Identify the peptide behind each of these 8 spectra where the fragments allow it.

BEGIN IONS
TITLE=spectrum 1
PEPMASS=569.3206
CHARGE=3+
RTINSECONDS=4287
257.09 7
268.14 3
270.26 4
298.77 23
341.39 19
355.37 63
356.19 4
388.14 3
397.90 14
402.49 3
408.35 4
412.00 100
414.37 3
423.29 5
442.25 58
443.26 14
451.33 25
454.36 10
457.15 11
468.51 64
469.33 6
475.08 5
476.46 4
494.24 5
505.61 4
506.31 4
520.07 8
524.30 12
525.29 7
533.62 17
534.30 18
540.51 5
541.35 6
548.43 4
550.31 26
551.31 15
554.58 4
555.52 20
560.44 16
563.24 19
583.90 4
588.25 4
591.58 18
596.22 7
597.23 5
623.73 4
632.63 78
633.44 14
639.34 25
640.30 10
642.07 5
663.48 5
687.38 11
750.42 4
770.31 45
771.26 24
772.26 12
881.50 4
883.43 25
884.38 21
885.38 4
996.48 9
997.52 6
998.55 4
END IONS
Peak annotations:
  451.33 y1 +K[TMTpro]
  355.37 y4^2 +NGS
  412.00 y5^2 +L
  883.43 b5
  442.25 b5^2
  996.48 b6 +L
  750.42 b4-H2O
  639.34 a3
  520.07 y7^2 or b2
  563.24 prec-H2O^3
  997.52 b6+i
Likeliest peptide: [TMTpro]-SQFTDLNGSK[TMTpro] via the M+1 peak (90%)
Modifications: a TMTpro tag on the N-terminus and a TMTpro tag on K10
Species: Homo sapiens

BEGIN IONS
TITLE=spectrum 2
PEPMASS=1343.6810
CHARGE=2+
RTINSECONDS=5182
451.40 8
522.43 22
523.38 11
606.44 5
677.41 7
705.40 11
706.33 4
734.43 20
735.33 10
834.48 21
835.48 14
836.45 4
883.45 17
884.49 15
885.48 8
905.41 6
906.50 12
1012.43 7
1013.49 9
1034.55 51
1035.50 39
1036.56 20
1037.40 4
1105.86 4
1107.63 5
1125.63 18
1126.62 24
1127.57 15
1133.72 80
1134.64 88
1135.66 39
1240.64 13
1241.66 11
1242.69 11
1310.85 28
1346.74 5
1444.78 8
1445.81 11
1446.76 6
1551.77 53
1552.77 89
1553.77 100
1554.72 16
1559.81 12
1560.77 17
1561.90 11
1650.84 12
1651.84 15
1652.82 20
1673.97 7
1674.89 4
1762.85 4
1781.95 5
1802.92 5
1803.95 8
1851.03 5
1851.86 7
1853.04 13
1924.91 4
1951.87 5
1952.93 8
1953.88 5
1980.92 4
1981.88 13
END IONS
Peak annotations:
  451.40 y1 +K[TMTpro]
  522.43 y2 +A
  734.43 y4 +PD
  883.45 y5 +C[Methylthio]
  1012.43 y6 +E
  1125.63 y7 +L
  1240.64 y8 +D
  1551.77 y11 +PDV
  1650.84 y12 +V
  1851.03 y14 +AE
  606.44 b3 +[TMTpro]-GPF
  705.40 b4 +V
  834.48 b5 +E
  905.41 b6 +A
  1034.55 b7 +E
  1133.72 b8 +V
  1444.78 b11 +PDV
  1559.81 b12 +D
  1107.63 y7-H2O
  1762.85 y13-NH3
  677.41 a4
  523.38 y2+i
  706.33 b4+i
  735.33 y4+i
  835.48 b5+i
  1035.50 b7+i
  1241.66 y8+i
  1651.84 y12+i
Likeliest peptide: [TMTpro]-GPFVEAEVPDVDLEC[Methylthio]PDAK[TMTpro] via the M+2 peak (99%)
Modifications: a TMTpro tag on the N-terminus, methylthio (MMTS) blocking on C15 and a TMTpro tag on K19
Species: Homo sapiens

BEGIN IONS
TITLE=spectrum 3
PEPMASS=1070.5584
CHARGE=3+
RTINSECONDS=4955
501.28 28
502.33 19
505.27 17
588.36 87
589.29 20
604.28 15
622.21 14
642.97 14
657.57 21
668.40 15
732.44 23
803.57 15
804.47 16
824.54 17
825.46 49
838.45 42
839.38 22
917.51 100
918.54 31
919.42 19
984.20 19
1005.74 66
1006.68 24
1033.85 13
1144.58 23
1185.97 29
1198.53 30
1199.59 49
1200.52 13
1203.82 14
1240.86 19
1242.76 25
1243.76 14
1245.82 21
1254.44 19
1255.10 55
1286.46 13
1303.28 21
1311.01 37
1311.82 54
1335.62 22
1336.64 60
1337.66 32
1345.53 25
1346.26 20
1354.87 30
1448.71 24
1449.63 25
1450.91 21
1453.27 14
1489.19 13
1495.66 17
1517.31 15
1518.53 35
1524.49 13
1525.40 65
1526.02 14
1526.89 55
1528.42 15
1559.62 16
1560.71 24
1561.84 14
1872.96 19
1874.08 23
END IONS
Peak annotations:
  501.28 y4
  588.36 y5 +S
  838.45 y7 +HI
  1199.59 y10 +MTQ[Deamidated]
  1336.64 y11 +H
  1449.63 y12 +I
  825.46 y14^2 +SI
  984.20 y17^2 +AMD
  1033.85 y18^2 +V
  1203.82 y21^2 +NPE
  1303.28 y23^2 +QA
  505.27 b2 +[TMTpro]-SL
  604.28 b3 +V
  732.44 b4 +Q
  803.57 b5 +A
  917.51 b6 +N
  1242.76 b9 +PEV
  657.57 b10^2 +A
  1872.96 b15
  1005.74 b16^2 +H
  1185.97 b19^2 +MTQ[Deamidated]
  1255.10 b20^2 +H
  1311.01 b21^2 +I
  1354.87 b22^2 +S
  1245.82 b20-H2O^2
  589.29 y5+i
  839.38 y7+i
  918.54 b6+i
  1200.52 y10+i
  1243.76 b9+i
  1337.66 y11+i
  1874.08 b15+i
Likeliest peptide: [TMTpro]-SLVQANPEVAMDSIIHMTQ[Deamidated]HISPTQR via the M+1 peak (45%); else [TMTpro]-SLVQANPEVAMDSIIHMTQHISPTQR via the M+2 peak (30%); else [TMTpro]-SLVQAN[Deamidated]PEVAMDSIIHMTQHISPTQR via the M+1 peak (10%)
Species: Homo sapiens

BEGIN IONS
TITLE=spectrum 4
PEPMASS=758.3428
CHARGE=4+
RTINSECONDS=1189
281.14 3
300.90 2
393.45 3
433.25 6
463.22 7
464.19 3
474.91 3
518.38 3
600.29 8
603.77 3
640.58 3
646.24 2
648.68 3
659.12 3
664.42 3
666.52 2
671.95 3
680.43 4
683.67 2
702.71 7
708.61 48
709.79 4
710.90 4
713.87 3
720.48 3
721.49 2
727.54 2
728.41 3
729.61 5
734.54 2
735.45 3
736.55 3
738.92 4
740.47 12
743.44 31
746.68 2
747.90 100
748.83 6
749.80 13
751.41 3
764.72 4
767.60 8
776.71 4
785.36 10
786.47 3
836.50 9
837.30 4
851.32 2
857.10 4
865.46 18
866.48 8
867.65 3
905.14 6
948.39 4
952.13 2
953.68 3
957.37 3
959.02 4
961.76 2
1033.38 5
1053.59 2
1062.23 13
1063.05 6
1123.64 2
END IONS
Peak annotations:
  463.22 y5
  600.29 y6 +H
  728.41 y7 +Q
  785.36 y8 +G
  836.50 y18^2
  1062.23 y22^2
  708.61 y22^3
  664.42 b4
  751.41 b5 +S
  1123.64 b20^2
  749.80 b20^3
  743.44 b12-H2O^2 or b20-H2O^3
  464.19 y5+i
  786.47 y8+i
Likeliest peptide: [TMTpro]-SGQSSR[Deamidated]GEQHGSSSGSSSSYGQHGSGSR (55%); else [TMTpro]-SGQSSRGEQ[Deamidated]HGSSSGSSSSYGQHGSGSR (25%)
Species: Homo sapiens

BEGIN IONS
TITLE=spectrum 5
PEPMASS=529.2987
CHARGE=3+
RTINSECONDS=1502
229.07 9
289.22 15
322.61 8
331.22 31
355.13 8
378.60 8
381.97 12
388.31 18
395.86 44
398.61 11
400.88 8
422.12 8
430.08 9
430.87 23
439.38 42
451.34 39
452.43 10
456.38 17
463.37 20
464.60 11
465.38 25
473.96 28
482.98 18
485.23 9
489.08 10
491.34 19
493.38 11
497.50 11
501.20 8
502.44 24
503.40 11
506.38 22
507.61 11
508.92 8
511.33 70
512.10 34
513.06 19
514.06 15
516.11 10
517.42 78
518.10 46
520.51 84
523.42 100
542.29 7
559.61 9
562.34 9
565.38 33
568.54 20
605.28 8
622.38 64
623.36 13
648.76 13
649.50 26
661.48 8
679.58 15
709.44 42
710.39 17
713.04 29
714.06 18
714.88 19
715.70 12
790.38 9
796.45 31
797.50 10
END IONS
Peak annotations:
  451.34 y1 +K[TMTpro]
  565.38 y2 +N
  622.38 y3 +G
  709.44 y4 +S
  355.13 y4^2
  796.45 y5 +S
  463.37 y6^2 +E
  679.58 y7^2 +K[TMTpro]
  229.07 b2 +NN
  661.48 b3 +K[TMTpro]
  331.22 b3^2
  790.38 b4 +E
  395.86 b4^2
  439.38 b5^2 +S
  482.98 b6^2 +S
  511.33 b7^2 +G
  568.54 b8^2 +N
  523.42 prec-H2O^3
  452.43 y1+i
  623.36 y3+i
  710.39 y4+i
  797.50 y5+i
Likeliest peptide: NNK[TMTpro]ESSGNK[TMTpro] (99%)
Modifications: a TMTpro tag on K3 and a TMTpro tag on K9
Species: Homo sapiens

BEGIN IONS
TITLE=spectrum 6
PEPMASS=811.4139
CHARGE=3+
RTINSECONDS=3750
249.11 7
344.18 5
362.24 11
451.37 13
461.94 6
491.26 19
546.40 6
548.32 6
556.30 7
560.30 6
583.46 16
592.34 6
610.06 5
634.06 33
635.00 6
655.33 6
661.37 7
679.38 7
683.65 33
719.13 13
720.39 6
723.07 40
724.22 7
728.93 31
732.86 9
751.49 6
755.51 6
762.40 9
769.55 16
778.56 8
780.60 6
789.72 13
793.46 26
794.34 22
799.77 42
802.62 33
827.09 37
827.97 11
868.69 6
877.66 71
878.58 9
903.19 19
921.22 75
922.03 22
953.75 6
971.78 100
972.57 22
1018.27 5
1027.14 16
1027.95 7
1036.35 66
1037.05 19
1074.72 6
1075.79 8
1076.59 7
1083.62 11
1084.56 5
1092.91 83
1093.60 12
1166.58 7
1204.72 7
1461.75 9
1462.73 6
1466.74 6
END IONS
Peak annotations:
  461.94 y4^2
  583.46 y6^2 +NE
  683.65 y8^2 +VT
  719.13 y9^2 +A
  769.55 y10^2 +T
  827.09 y11^2 +D
  877.66 y12^2 +T
  921.22 y13^2 +S
  971.78 y14^2 +T
  1036.35 y15^2 +E
  1092.91 y16^2 +L
  728.93 y16^3
  249.11 b2 +TF
  362.24 b3 +L
  491.26 b4 +E
  592.34 b5 +T
  679.38 b6 +S
  780.60 b7 +T
  1166.58 b11
  1027.14 y15-H2O^2
  1083.62 y16-H2O^2
  344.18 b3-H2O
  661.37 b6-H2O
  762.40 b7-H2O
  634.06 y7^2 or b12^2
Likeliest peptide: TFLETSTDTAVTNEWEK[TMTpro]R (99%)
Modifications: a TMTpro tag on K17
Species: Homo sapiens

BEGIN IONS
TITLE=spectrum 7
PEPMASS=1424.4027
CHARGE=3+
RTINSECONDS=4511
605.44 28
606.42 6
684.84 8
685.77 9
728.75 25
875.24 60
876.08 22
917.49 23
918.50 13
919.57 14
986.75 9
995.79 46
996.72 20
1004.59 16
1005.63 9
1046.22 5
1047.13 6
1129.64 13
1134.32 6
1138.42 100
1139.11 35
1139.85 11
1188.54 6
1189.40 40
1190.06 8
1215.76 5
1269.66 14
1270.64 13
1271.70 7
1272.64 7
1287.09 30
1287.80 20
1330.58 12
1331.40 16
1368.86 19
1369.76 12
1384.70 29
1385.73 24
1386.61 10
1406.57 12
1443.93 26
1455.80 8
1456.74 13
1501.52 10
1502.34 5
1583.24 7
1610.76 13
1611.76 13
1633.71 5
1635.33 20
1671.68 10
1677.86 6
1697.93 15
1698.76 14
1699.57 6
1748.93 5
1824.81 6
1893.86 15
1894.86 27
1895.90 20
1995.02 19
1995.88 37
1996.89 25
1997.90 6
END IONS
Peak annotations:
  605.44 y3 +PGK[TMTpro]
  917.49 y7
  1004.59 y8 +S
  1368.86 y12
  684.84 y12^2
  1455.80 y13 +S
  1748.93 y16 +PPV
  875.24 y16^2
  995.79 y19^2 +PGS
  1046.22 y20^2 +T
  1138.42 y22^2 +PS
  1188.54 y23^2 +T
  1287.09 y25^2 +PV
  1330.58 y26^2 +S
  606.42 b3 +[TMTpro]-AMV
  1269.66 b9
  1384.70 b10 +D
  1610.76 b12 +PE
  1697.93 b13 +S
  1893.86 b15 +PV
  1995.02 b16 +T
  1189.40 b20^2
  986.75 y19-H2O^2
  918.50 y7+i
  1005.63 y8+i
  1270.64 b9+i
  1369.76 y12+i
  1385.73 b10+i
  1611.76 b12+i
  1698.76 b13+i
Likeliest peptide: [TMTpro]-AMVADNSLYDPESPVTPSTPGSPPVSPGPLSPGGTPGK[TMTpro] via the M+2 peak (80%); else [TMTpro]-AMVADN[Deamidated]SLYDPESPVTPSTPGSPPVSPGPLSPGGTPGK[TMTpro] via the M+1 peak (10%)
Species: Homo sapiens

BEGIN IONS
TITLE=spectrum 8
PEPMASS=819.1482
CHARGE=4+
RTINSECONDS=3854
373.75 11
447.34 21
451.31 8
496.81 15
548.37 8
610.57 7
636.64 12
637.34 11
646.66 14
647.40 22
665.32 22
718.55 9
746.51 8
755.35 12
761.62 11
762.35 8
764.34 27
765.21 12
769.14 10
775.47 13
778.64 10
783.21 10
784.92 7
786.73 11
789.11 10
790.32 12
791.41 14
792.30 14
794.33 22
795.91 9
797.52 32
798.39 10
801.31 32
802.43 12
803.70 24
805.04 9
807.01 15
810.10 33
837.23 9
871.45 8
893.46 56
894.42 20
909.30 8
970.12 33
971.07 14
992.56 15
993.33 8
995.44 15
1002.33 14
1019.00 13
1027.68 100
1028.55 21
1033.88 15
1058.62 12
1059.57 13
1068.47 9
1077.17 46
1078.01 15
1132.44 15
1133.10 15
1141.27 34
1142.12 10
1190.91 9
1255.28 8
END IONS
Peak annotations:
  548.37 y4
  790.32 y6 +EL
  1058.62 y8 +HM
  970.12 y16^2
  1027.68 y17^2 +N[Deamidated]
  1077.17 y18^2 +V
  718.55 y18^3
  1141.27 y19^2 +Q
  1190.91 y20^2 +V
  794.33 y20^3
  1255.28 y21^2 +E
  837.23 y21^3
  665.32 b4
  764.34 b5 +V
  893.46 b6 +E
  992.56 b7 +V
  610.57 b9^2 +QV
  810.10 b13^2
  1002.33 b16^2 +VRE
  784.92 b19^3 +PDH
  871.45 b21^3 +ME
  995.44 b24^3 +LEE
  746.51 b5-H2O
  647.40 b4-H2O or y16^3
  765.21 b5+i
  894.42 b6+i
Likeliest peptide: [TMTpro]-SGDTVEVQVN[Deamidated]GNLVREPDHMELEEDR via the M+1 peak (60%)

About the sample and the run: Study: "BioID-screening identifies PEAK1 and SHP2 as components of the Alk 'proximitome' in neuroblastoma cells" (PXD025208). Sample organism: Homo sapiens. Sample details: strain: neuroblastoma cell line expressing inducible ALK-BirA*; material: cells; extract: streptavidin pull-down of biotinylated proteins. Proteins were proteolysed with trypsin. How were the spectra acquired? On Orbitrap Fusion Lumos, using CID. MS2 resolution: low (0.5 m/z tolerance).